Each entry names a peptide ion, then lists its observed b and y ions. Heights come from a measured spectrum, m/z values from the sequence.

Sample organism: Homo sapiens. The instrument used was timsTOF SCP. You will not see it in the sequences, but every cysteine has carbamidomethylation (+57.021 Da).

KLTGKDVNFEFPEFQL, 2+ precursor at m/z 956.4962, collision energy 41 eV
242.186	652	b2
407.229	999	y3
528.350	684	b5
633.324	326	y5
742.446	326	b7
780.393	565	y6
909.435	815	y7
1279.668	358	b11

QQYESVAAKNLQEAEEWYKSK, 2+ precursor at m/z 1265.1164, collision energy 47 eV
420.188	551	b3
525.303	678	y4
549.230	609	b4
711.382	149	y5
735.331	448	b6
877.405	999	b8
1119.543	103	b10
1297.606	368	y10

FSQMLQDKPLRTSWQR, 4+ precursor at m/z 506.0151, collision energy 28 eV
363.166	867	b3
473.764	679	y7(2+)
489.257	415	y3
522.291	716	y8(2+)
586.338	999	y9(2+)
677.337	471	y5
707.881	396	y11(2+)
764.423	923	y12(2+)
829.943	980	y13(2+)

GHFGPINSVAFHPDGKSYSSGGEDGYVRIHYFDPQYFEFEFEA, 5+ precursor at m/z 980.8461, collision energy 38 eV
195.088	434	b2
342.156	886	b3
366.166	487	y3
399.178	652	b4
405.698	539	b8(2+)
455.233	704	b9(2+)
490.751	539	b10(2+)
495.209	434	y4
496.230	278	b5
609.314	478	b6
632.815	521	b12(2+)
642.277	400	y5
723.357	408	b7
771.320	261	y6
810.389	417	b8
831.413	504	b16(2+)
918.388	504	y7
956.460	156	b18(2+)
980.495	565	b10
1072.003	999	b21(2+)
1127.563	78	b11

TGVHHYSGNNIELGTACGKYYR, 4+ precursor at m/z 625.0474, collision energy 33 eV
258.145	474	b3
338.182	466	y2
343.685	635	y5(2+)
391.683	576	b7(2+)
395.204	542	b4
420.193	483	b8(2+)
423.700	169	y6(2+)
459.219	542	y7(2+)
477.215	533	b9(2+)
501.246	991	y3
509.742	770	y8(2+)
532.263	432	b5
534.236	754	b10(2+)
538.253	999	y9(2+)
594.795	466	y10(2+)
629.341	271	y4
655.300	533	b12(2+)
659.316	576	y11(2+)
686.362	652	y5
695.326	660	b6
740.352	584	b14(2+)
782.358	279	b7
839.379	601	b8
846.393	457	y6
858.412	576	y15(2+)
917.430	686	y7
953.422	466	b9
1067.465	372	b10
1075.499	372	y9
1188.583	229	y10

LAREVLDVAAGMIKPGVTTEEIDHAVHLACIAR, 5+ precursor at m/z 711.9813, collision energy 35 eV
246.156	192	y2
285.174	962	b5(2+)
341.230	412	b3
399.229	999	b7(2+)
420.729	541	y7(2+)
448.764	669	b8(2+)
470.263	101	y8(2+)
470.272	348	b4
484.282	779	b9(2+)
519.271	412	y4
519.801	541	b10(2+)
548.311	257	b11(2+)
569.341	467	b5
574.311	641	y10(2+)
590.308	477	y5
631.825	660	y11(2+)
670.374	532	b13(2+)
682.425	861	b6
688.367	980	y12(2+)
703.392	367	y6
734.421	843	b14(2+)
752.888	440	y13(2+)
797.452	623	b7
811.458	477	b16(2+)
817.409	330	y14(2+)
840.451	458	y7
867.933	458	y15(2+)
896.520	550	b8
911.516	467	b18(2+)
939.519	330	y8
967.557	788	b9
996.502	586	y18(2+)
1010.556	82	y9
1038.594	605	b10
1045.028	257	y19(2+)
1147.615	367	y10
1504.769	330	y13

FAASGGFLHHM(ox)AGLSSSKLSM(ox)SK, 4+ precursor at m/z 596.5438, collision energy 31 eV
219.113	643	b2
234.145	869	y2
290.150	339	b3
377.182	495	b4
381.180	408	y3
398.715	999	y7(2+)
434.203	382	b5
442.231	504	y8(2+)
468.212	739	y4
485.747	686	y9(2+)
513.251	878	b10(2+)
570.800	764	y11(2+)
581.296	304	y5
606.319	686	y12(2+)
650.798	348	b13(2+)
679.836	565	y13(2+)
709.391	304	y6
748.366	842	y14(2+)
750.856	478	b15(2+)
796.423	348	y7
883.455	565	y8
888.436	417	b9
970.487	313	y9
1047.509	556	y20(2+)
1083.571	156	y10
1358.665	78	y13